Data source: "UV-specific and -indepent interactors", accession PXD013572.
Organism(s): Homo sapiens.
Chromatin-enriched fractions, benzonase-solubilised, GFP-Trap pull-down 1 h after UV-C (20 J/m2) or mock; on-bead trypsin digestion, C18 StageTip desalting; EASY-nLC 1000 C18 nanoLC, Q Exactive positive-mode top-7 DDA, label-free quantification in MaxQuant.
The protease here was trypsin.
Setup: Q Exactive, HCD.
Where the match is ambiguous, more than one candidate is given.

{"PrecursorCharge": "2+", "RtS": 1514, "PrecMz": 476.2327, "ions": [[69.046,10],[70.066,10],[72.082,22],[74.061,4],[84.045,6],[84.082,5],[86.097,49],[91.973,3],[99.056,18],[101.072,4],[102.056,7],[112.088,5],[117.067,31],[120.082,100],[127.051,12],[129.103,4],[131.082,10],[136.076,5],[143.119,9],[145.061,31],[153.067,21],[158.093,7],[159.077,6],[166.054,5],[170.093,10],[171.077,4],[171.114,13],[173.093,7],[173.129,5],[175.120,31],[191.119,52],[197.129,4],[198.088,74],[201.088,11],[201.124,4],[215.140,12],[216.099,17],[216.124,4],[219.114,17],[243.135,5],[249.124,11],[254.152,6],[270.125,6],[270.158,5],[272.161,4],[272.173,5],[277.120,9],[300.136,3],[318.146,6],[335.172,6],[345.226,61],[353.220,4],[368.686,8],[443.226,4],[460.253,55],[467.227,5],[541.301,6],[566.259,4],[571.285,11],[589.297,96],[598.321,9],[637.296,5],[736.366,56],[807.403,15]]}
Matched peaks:
- 175.120: y1
- 345.226: y3
- 460.253: y4
- 589.297: y5
- 736.366: y6
- 368.686: y6++
- 807.403: y7
- 145.061: b2
- 216.099: b3
- 158.093: y1-NH3
- 443.226: y4-NH3
- 571.285: y5-H2O
- 127.051: b2-H2O
- 198.088: b3-H2O
- 117.067: a2
- 467.227: prec-H2O++
- 131.082: int(SA-CO)
- 143.119: int(GL-CO)
- 159.077: int(SA)
- 171.114: int(GL)
- 191.119: int(AF-CO)
- 219.114: int(AF)
- 249.124: int(FE-CO)
- 277.120: int(FE)
- 84.045: imm E-H2O
- 86.097: imm L/I
- 102.056: imm E
- 112.088: imm R-NH3
- 120.082: imm F
Top hit: GSAFEDGLR, 99%
Monoisotopic mass: 950.4458 Da
Mass error: +5.3 ppm
Explained intensity: 76%
Backbone bonds with an ion: 6 of 8
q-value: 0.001
Precursor neutral mass: 950.451 Da
Peptide ends: one end was not made by the enzyme